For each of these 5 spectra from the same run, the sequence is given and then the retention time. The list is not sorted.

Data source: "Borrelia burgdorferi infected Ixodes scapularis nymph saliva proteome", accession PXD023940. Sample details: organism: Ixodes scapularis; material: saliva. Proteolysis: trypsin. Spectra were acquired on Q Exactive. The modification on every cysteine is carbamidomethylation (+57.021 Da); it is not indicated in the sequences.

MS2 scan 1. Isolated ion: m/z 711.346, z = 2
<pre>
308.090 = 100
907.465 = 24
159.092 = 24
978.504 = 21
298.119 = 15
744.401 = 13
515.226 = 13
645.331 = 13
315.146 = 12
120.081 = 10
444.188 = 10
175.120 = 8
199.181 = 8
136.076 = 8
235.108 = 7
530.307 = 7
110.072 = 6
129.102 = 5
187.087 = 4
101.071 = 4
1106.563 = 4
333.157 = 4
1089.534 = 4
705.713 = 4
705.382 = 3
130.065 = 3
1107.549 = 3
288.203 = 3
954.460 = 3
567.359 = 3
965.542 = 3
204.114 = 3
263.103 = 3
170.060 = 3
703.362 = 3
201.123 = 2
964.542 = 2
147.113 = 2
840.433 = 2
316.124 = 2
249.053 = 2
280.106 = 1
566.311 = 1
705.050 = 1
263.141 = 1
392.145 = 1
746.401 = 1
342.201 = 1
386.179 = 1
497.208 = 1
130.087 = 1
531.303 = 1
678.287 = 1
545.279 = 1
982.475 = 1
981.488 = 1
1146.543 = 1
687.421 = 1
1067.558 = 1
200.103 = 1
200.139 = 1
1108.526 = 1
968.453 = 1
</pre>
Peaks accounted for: 175.120 = y1 +R; 288.203 = y2 +I; 530.307 = y4 +NQ; 645.331 = y5 +D; 744.401 = y6 +V; 907.465 = y7 +Y; 978.504 = y8 +A; 1106.563 = y9 +Q; 444.188 = b3 +(+42.01)-SWQ; 515.226 = b4 +A; 678.287 = b5 +Y; 1089.534 = y9-NH3; 298.119 = b2-H2O; 200.103 = internal QA; 235.108 = internal AY; 263.141 = internal YV; 315.146 = internal WQ; 101.071 = imm. Q; 136.076 = imm. Y; 159.092 = imm. W
Proposed sequence: (+42.01)-SWQAYVDNQIR [near certain]
RT (min): 91.7

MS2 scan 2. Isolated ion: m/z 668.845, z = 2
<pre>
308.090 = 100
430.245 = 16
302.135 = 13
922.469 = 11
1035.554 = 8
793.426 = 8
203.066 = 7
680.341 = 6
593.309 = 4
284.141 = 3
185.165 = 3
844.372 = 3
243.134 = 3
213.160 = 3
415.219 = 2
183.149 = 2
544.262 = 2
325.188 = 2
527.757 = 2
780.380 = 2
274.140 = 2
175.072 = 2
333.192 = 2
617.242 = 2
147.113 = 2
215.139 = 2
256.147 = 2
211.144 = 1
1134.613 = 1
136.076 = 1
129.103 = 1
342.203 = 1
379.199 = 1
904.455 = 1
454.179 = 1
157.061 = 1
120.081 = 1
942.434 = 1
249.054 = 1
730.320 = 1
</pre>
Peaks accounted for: 147.113 = y1 +K; 333.192 = y2 +W; 430.245 = y3 +P; 593.309 = y4 +Y; 680.341 = y5 +S; 793.426 = y6 +I; 922.469 = y7 +E; 1035.554 = y8 +L; 1134.613 = y9 +V; 203.066 = b2 +SD; 302.135 = b3 +V; 415.219 = b4 +L; 544.262 = b5 +E; 129.103 = y1-H2O; 904.455 = y7-H2O; 175.072 = a2; 274.140 = a3; 342.203 = internal VLE; 136.076 = imm. Y
Proposed sequence: SDVLEISYPWK [near certain]
RT (min): 88.8

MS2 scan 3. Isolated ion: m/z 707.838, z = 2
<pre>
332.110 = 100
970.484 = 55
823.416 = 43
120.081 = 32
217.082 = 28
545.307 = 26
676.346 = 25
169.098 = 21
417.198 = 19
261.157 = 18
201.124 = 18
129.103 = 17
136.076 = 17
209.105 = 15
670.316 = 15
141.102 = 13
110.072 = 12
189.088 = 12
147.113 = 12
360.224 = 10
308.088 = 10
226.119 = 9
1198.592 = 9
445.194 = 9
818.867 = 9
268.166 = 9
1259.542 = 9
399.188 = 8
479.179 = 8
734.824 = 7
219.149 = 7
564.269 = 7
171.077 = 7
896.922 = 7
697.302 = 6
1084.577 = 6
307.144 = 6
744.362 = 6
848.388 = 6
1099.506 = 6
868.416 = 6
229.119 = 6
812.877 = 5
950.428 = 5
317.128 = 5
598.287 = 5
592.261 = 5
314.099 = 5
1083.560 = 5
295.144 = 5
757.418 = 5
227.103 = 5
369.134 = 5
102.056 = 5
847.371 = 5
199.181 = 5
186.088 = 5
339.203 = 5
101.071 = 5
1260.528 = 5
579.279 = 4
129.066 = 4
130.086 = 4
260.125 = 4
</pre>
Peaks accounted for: 147.113 = y1 +K; 261.157 = y2 +N; 360.224 = y3 +V; 545.307 = y5 +GQ; 676.346 = y6 +M; 823.416 = y7 +F; 970.484 = y8 +F; 1083.560 = y9 +I; 1198.592 = y10 +D; 217.082 = b2 +TD; 332.110 = b3 +D; 445.194 = b4 +I; 592.261 = b5 +F; 129.103 = y1-H2O; 130.086 = y1-NH3; 314.099 = b3-H2O; 189.088 = a2; 417.198 = a4; 564.269 = a5; 186.088 = internal GQ; 201.124 = internal DI-CO; 229.119 = internal DI; 295.144 = internal FF; 317.128 = internal MGQ; 101.071 = imm. Q; 120.081 = imm. F
Proposed sequence: TDDIFFMGQVNK [near certain]
RT (min): 84.6

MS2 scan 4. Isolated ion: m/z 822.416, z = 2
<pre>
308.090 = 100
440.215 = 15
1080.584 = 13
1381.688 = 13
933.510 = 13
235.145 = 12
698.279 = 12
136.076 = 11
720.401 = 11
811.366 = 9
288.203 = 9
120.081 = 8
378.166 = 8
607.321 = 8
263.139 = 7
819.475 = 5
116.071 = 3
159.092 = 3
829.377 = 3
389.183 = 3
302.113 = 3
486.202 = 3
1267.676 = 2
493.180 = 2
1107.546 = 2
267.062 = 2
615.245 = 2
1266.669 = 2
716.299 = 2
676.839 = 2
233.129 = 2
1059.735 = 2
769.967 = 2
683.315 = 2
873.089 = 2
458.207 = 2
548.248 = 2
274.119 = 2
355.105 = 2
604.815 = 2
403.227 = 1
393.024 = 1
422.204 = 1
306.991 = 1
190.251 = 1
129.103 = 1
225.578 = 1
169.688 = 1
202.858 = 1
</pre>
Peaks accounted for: 288.203 = y2 +LR; 403.227 = y3 +D; 607.321 = y5 +GF; 720.401 = y6 +L; 819.475 = y7 +V; 933.510 = y8 +N; 1080.584 = y9 +F; 1266.669 = y10 +W; 1381.688 = y11 +D; 263.139 = b2 +YV; 378.166 = b3 +D; 235.145 = a2; 548.248 = internal VDWF; 120.081 = imm. F; 136.076 = imm. Y; 159.092 = imm. W; 1267.676 = y10 M+1
Proposed sequence: YVDWFNVLGFDLR [near certain]
RT (min): 123.5

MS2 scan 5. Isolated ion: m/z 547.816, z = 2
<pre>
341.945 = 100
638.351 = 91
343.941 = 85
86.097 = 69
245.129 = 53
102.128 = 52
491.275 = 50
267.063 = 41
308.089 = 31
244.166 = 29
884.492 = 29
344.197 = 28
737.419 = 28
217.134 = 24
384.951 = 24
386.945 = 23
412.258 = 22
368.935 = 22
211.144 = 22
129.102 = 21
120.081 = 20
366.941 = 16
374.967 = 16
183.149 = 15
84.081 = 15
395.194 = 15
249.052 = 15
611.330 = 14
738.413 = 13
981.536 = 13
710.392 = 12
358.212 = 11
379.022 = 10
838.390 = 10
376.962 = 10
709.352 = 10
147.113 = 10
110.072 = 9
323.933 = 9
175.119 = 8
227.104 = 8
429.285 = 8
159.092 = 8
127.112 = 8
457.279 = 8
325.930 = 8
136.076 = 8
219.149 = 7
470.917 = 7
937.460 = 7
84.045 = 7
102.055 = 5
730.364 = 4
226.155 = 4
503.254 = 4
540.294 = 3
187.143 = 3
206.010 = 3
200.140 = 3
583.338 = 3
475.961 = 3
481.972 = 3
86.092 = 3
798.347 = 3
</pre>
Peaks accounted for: 147.113 = y1 +K; 244.166 = y2 +P; 412.258 = y4 +PA; 638.351 = y6 +PE; 737.419 = y7 +V; 884.492 = y8 +F; 981.536 = y9 +P; 491.275 = y9^2+; 211.144 = b2 +IP; 358.212 = b3 +F; 457.279 = b4 +V; 129.102 = y1-H2O; 226.155 = y2-H2O; 183.149 = a2; 429.285 = a4; 344.197 = internal PFV; 395.194 = internal PEPA; 84.045 = imm. E-H2O; 84.081 = imm. K-NH3; 86.097 = imm. L/I; 102.055 = imm. E; 120.081 = imm. F
Proposed sequence: IPFVPEPAPK [near certain]
RT (min): 69.1